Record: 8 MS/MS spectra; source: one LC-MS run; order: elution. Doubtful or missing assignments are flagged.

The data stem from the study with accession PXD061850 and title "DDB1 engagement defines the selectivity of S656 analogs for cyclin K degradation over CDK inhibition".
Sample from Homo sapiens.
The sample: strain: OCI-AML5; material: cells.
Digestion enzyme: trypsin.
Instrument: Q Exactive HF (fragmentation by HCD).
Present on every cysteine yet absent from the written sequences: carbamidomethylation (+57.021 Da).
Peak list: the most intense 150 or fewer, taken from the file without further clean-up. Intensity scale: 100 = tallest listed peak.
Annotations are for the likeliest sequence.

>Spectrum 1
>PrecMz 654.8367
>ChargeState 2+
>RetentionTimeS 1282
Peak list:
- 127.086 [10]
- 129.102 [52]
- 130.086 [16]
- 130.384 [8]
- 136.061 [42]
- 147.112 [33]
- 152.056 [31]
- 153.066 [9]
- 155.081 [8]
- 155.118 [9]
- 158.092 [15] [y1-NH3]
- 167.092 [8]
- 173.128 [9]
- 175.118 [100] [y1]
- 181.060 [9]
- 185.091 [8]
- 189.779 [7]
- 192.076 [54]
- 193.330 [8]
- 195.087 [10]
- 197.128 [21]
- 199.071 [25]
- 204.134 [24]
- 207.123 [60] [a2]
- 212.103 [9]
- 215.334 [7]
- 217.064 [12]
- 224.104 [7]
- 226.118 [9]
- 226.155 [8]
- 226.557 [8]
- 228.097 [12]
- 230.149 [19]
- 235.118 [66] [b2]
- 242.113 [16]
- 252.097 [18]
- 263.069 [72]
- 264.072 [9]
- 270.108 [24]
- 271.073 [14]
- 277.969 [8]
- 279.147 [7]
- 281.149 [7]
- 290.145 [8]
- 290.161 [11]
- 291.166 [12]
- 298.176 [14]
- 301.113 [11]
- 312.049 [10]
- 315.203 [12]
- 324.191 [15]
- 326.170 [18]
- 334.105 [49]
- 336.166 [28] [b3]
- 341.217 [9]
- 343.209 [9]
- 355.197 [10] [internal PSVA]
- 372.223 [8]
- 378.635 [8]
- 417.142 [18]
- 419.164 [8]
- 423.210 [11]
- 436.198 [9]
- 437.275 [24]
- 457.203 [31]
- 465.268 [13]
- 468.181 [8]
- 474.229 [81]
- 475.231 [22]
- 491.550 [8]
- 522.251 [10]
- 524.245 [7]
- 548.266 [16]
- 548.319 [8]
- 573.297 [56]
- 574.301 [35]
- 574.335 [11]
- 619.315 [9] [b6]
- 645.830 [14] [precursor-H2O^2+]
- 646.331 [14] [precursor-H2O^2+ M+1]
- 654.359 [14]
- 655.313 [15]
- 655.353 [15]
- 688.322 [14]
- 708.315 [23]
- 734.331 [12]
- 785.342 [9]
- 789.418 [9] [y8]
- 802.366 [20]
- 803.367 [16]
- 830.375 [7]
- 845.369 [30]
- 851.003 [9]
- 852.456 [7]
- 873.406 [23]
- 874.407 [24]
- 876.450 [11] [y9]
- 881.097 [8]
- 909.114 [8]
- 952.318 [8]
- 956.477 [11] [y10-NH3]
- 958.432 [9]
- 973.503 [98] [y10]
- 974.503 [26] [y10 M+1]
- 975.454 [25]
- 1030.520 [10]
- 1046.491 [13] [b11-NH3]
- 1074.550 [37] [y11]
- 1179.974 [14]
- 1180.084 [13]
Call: (+26.02)-AHTPSVAASSQAR, favoured
Neutral mass: 1307.659 Da

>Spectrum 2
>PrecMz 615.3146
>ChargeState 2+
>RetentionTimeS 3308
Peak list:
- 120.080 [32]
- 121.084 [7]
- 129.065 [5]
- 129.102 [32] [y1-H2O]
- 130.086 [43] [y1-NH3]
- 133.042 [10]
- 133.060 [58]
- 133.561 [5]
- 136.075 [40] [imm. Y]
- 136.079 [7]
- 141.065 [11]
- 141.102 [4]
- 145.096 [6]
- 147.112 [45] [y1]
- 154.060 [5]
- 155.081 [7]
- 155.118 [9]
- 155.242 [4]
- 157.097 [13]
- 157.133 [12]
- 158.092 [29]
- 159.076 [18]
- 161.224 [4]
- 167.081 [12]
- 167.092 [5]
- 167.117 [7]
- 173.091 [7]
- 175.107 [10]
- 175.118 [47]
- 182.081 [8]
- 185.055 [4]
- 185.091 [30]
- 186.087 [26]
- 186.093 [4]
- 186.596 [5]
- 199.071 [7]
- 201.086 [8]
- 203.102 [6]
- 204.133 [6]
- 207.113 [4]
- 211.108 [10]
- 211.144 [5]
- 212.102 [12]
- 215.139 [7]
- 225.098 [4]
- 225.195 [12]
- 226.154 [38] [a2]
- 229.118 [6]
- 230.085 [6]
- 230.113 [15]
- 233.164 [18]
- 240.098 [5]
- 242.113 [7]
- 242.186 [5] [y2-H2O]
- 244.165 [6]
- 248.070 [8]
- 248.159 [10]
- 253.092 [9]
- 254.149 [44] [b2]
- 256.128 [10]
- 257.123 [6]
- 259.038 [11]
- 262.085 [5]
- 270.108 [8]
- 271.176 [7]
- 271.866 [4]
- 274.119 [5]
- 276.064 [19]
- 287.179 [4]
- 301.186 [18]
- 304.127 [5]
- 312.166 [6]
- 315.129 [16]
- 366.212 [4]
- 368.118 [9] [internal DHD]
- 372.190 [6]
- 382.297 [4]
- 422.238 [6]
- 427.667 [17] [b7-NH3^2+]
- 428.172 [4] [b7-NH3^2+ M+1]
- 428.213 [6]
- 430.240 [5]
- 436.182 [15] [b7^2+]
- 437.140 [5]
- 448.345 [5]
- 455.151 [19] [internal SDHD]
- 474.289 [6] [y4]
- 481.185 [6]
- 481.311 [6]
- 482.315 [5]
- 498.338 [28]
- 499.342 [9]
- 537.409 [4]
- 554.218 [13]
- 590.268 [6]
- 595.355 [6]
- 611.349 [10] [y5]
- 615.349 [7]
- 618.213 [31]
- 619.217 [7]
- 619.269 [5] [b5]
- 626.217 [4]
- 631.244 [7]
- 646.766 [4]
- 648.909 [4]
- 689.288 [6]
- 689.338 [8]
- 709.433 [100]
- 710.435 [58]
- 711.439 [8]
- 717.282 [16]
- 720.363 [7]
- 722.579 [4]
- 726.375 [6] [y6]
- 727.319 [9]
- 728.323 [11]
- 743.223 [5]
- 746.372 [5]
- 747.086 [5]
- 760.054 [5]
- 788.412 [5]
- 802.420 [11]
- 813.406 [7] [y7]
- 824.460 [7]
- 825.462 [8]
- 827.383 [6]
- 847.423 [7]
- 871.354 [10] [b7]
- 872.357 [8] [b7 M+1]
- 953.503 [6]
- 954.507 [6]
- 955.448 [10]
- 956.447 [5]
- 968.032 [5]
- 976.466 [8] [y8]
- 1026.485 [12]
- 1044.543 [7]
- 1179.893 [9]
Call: (+26.02)-LNYSDHDVIK, probable
Precursor mass error: +4.7 ppm; From protein: AP-2 complex subunit mu (AP2M1, Q96CW1); Species: Homo sapiens; Neutral mass: 1228.615 Da

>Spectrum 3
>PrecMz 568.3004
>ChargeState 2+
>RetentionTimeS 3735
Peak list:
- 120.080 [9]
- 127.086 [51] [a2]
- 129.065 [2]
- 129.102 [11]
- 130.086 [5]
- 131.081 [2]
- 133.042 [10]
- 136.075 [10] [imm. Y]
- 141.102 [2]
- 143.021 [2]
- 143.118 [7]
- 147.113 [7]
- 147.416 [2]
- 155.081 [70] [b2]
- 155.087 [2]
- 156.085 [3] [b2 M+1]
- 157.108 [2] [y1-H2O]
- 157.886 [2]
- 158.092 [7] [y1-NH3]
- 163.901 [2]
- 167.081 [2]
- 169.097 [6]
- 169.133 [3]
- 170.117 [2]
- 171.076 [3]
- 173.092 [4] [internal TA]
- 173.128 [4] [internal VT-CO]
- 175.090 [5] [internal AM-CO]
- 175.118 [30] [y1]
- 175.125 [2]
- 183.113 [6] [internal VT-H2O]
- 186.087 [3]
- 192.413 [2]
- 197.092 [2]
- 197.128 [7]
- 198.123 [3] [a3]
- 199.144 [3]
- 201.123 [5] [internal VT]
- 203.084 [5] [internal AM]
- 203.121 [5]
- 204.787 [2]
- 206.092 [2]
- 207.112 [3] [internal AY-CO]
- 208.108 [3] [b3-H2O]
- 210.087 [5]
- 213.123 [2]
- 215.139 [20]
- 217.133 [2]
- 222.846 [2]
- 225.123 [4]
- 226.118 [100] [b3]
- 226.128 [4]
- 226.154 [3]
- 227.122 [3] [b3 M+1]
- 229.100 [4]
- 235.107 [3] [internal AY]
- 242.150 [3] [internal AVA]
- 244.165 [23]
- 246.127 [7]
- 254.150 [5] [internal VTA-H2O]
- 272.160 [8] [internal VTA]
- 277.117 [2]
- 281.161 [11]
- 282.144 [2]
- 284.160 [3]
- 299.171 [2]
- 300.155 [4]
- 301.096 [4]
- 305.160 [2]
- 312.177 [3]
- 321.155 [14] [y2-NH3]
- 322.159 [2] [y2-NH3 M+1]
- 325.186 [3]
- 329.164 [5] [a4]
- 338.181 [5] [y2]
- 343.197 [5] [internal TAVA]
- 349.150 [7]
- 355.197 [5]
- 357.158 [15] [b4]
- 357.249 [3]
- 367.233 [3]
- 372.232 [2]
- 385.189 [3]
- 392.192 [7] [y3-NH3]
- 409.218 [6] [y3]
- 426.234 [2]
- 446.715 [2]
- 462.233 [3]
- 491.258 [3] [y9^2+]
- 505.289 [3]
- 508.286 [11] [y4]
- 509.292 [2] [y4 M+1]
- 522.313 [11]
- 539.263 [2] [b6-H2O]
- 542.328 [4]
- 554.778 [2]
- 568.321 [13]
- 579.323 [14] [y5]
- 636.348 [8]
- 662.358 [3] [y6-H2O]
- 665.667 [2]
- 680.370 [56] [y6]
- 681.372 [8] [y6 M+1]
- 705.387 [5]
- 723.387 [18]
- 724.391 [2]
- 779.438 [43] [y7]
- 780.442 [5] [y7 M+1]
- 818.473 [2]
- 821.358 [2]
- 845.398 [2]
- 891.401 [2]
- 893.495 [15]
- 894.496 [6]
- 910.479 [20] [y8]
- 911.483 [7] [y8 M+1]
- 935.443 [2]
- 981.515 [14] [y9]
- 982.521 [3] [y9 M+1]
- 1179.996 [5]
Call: (+26.02)-GAAMVTAVAYR, probable
Precursor mass error: +0.6 ppm; Neutral mass: 1134.586 Da

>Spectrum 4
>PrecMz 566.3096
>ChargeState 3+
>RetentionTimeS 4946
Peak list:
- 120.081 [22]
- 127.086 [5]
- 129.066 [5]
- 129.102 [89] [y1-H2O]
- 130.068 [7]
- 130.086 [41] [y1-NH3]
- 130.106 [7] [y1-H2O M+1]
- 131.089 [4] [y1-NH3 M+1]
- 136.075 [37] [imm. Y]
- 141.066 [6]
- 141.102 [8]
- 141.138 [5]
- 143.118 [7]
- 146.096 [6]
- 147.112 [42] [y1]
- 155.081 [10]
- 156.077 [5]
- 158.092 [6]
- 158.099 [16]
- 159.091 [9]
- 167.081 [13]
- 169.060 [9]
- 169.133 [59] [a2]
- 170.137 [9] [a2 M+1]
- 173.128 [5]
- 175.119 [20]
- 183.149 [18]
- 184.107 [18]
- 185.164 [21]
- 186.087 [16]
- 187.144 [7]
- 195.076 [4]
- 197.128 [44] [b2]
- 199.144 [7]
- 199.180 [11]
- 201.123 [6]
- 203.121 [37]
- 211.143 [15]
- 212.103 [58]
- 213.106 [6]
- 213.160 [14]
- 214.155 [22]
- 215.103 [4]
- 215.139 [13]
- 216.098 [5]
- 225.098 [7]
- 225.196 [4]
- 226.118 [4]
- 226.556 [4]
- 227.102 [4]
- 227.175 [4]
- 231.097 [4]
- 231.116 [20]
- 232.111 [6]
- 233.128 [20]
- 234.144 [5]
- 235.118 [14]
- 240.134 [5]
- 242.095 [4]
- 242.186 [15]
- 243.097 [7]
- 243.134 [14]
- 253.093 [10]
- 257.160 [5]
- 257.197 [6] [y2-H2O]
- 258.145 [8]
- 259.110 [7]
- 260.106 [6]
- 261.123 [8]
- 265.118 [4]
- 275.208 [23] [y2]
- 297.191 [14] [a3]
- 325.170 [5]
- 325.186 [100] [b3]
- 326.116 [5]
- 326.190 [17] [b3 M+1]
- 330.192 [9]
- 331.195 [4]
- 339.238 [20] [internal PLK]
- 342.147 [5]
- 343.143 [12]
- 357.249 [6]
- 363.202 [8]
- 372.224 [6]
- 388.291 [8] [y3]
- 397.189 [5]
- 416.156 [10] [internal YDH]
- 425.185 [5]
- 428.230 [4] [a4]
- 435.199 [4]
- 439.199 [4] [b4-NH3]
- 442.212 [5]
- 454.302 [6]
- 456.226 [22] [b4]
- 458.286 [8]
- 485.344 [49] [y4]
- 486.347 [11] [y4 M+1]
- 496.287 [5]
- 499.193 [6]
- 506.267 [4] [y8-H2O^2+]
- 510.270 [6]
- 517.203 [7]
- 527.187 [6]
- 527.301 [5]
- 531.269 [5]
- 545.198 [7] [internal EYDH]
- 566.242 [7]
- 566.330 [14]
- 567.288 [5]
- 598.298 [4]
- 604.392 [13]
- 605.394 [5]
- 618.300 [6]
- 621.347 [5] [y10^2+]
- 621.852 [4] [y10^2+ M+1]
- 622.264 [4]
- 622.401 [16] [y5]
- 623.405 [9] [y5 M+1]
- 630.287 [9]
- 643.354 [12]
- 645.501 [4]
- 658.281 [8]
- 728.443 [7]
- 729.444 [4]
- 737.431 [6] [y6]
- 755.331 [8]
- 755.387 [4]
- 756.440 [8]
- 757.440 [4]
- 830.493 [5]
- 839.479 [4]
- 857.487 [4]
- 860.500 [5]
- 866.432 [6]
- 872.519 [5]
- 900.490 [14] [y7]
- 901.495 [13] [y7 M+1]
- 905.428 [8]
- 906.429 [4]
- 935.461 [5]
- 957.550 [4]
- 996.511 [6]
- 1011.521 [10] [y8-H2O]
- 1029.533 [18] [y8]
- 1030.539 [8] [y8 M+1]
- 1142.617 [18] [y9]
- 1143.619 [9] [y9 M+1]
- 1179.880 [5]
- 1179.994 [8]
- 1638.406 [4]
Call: (+26.02)-LGQMVLEYDHPLKK, probable
Precursor mass error: +3.0 ppm; From protein: Nck-associated protein 1-like (NCKAP1L, P55160); Species: Homo sapiens; Neutral mass: 1695.907 Da

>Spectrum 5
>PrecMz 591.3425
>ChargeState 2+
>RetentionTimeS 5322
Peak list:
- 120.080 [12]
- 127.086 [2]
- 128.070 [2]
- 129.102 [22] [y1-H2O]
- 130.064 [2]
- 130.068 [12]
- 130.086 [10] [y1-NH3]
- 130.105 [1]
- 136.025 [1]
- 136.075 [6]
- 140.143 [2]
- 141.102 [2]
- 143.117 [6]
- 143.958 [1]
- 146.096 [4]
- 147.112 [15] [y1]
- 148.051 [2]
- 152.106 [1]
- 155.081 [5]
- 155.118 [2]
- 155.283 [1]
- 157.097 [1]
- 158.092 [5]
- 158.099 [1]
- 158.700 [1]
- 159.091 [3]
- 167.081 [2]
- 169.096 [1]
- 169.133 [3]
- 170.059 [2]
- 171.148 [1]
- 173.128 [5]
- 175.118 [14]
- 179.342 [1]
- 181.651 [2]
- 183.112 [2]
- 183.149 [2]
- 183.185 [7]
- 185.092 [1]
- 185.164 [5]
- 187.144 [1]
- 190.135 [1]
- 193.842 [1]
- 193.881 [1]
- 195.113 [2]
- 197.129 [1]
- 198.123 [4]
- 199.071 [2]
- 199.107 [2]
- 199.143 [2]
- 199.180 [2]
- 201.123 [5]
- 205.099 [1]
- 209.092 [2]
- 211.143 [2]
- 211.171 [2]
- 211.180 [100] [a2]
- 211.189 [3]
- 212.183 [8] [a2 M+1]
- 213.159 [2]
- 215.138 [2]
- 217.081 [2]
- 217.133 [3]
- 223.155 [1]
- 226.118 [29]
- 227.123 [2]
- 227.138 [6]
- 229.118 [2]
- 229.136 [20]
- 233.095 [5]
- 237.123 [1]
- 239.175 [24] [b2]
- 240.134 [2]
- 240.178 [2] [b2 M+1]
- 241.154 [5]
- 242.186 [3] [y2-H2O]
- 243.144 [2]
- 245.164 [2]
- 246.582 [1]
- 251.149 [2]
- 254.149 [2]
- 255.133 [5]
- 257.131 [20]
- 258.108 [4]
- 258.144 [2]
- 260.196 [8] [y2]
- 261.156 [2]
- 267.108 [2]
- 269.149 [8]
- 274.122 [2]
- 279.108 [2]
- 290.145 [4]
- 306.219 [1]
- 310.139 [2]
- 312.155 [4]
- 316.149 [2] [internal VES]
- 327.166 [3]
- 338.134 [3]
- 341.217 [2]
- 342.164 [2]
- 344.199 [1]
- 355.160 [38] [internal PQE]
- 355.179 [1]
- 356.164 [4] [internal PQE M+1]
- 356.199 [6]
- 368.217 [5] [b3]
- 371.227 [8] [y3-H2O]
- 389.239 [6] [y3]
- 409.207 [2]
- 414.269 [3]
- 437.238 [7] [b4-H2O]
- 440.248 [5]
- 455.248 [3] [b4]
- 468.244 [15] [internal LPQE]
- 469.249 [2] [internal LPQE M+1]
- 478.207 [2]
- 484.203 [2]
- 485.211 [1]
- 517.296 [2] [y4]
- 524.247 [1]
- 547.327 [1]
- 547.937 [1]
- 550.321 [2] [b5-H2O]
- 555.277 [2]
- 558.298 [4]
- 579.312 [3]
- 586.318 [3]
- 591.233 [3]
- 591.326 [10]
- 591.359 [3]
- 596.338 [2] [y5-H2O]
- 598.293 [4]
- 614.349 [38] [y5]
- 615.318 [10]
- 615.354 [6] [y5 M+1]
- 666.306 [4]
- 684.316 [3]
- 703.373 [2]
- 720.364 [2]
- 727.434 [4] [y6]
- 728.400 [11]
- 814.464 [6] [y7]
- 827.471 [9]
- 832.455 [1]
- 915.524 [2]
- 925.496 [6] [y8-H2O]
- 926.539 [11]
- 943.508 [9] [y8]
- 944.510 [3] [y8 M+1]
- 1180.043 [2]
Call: (+26.02)-LVESLPQEIK, probable
Precursor mass error: +0.1 ppm; From protein: Large ribosomal subunit protein bL12m (MRPL12, P52815); Species: Homo sapiens; Neutral mass: 1180.670 Da

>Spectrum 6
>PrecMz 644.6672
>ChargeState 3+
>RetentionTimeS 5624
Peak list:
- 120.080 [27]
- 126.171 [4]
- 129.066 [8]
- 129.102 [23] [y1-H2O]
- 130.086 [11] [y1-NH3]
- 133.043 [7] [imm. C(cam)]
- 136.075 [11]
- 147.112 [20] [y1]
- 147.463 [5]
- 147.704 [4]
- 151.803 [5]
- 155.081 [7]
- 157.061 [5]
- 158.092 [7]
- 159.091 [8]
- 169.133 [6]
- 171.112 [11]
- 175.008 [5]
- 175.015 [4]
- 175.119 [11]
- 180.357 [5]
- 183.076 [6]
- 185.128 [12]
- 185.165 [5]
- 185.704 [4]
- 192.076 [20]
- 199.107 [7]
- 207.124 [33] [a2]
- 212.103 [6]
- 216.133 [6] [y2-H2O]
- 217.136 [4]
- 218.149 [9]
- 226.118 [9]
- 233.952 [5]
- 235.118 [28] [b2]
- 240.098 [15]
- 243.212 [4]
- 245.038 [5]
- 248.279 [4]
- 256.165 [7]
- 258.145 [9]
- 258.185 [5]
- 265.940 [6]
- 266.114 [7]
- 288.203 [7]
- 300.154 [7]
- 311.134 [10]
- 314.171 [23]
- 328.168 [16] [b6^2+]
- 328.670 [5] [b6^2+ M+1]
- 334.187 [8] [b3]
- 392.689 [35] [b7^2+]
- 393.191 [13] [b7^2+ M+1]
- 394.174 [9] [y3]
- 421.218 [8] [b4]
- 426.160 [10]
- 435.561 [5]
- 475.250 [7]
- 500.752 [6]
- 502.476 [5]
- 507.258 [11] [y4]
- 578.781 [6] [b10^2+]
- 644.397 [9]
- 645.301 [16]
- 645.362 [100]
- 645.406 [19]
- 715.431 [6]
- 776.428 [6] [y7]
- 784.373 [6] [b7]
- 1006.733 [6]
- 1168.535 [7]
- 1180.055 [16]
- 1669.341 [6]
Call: (+26.02)-AHVSPHEMLQAVVLCSK, probable
Precursor mass error: +2.1 ppm; From protein: Ubiquitin carboxyl-terminal hydrolase 39 (USP39, Q53GS9); Species: Homo sapiens; Neutral mass: 1930.980 Da

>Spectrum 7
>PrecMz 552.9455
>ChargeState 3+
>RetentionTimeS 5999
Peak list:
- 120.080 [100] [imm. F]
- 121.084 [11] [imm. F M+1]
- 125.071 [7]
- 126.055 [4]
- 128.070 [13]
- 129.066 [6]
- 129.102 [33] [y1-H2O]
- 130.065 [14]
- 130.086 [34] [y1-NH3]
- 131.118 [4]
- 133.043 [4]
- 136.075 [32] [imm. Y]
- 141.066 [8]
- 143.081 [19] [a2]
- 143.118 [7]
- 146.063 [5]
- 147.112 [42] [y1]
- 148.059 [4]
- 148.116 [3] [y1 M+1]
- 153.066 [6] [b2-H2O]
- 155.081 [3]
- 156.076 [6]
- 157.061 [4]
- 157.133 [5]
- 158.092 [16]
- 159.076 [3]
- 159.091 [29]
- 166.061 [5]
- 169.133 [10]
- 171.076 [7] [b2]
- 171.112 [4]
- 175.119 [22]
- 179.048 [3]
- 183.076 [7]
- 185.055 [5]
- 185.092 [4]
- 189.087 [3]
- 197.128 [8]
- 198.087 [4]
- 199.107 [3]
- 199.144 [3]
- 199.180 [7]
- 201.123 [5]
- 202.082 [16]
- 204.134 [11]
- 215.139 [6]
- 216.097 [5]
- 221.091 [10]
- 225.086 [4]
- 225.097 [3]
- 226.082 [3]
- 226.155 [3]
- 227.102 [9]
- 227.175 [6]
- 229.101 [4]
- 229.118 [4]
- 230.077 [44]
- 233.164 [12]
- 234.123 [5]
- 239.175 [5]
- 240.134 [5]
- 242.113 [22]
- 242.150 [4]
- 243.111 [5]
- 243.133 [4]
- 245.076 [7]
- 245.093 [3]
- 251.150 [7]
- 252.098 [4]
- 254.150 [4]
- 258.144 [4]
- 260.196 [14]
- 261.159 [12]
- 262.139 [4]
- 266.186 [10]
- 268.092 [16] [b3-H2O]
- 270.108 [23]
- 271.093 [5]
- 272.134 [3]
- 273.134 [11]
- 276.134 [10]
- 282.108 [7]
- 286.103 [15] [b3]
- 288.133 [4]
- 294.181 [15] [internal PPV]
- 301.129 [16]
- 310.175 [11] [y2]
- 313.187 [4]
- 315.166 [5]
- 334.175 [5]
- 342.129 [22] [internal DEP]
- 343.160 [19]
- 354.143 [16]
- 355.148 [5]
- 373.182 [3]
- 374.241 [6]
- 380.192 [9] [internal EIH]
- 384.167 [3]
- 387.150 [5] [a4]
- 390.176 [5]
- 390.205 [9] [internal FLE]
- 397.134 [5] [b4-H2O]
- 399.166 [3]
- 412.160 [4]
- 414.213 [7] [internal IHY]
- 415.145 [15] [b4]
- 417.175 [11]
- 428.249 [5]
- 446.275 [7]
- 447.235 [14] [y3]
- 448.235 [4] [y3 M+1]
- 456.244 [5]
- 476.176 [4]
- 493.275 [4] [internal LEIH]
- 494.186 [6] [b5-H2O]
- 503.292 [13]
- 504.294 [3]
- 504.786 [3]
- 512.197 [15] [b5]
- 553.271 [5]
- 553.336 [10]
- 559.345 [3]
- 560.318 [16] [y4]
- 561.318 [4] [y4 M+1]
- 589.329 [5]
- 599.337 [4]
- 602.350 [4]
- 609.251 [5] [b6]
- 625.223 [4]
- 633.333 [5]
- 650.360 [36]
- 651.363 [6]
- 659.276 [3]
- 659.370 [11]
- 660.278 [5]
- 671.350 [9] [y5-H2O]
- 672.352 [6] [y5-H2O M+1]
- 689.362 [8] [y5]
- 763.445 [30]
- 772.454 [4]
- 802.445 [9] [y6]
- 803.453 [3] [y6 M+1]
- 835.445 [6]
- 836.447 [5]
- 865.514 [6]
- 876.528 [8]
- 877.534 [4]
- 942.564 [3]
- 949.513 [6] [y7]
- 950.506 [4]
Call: (+26.02)-GSDEPPVFLEIHYK, probable
Precursor mass error: -2.9 ppm; From protein: Cytosol aminopeptidase (LAP3, P28838); Species: Homo sapiens; Neutral mass: 1655.815 Da

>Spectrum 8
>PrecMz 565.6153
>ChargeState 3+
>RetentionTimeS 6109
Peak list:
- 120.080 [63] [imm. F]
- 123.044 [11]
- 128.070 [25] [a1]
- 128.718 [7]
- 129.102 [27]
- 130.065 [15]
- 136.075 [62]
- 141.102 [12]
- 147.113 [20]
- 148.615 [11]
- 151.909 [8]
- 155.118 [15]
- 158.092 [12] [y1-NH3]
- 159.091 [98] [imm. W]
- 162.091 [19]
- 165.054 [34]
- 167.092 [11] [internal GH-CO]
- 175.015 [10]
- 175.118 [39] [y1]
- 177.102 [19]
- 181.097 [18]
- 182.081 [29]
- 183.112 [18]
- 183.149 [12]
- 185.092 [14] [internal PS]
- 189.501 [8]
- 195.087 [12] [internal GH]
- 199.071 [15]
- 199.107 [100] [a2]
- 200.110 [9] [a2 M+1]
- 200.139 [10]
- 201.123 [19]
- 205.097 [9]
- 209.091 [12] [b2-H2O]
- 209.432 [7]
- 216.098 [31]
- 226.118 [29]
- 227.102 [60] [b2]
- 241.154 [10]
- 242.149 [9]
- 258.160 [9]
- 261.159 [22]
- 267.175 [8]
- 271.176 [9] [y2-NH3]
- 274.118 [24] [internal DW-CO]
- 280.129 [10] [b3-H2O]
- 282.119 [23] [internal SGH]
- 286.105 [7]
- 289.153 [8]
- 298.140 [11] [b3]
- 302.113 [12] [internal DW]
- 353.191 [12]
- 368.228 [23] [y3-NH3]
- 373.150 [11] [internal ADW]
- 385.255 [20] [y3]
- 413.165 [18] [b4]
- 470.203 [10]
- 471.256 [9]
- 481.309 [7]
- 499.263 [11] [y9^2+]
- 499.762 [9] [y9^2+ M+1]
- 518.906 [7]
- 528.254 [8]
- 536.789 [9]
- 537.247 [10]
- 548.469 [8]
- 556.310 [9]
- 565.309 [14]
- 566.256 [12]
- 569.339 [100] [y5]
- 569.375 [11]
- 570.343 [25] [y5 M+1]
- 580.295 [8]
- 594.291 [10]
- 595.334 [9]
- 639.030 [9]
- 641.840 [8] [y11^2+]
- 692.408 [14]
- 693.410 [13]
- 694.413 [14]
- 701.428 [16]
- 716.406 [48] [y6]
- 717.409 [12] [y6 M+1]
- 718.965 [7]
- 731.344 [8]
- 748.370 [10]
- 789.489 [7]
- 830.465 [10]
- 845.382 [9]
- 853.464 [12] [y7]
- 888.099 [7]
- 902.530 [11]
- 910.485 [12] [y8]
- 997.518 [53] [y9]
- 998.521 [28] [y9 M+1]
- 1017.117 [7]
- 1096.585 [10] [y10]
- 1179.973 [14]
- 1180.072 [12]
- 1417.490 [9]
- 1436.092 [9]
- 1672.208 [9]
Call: (+26.02)-EAADWVSGHFPSPIR, probable
Precursor mass error: +1.7 ppm; From protein: DNA polymerase delta catalytic subunit (POLD1, P28340); Species: Homo sapiens; Neutral mass: 1693.824 Da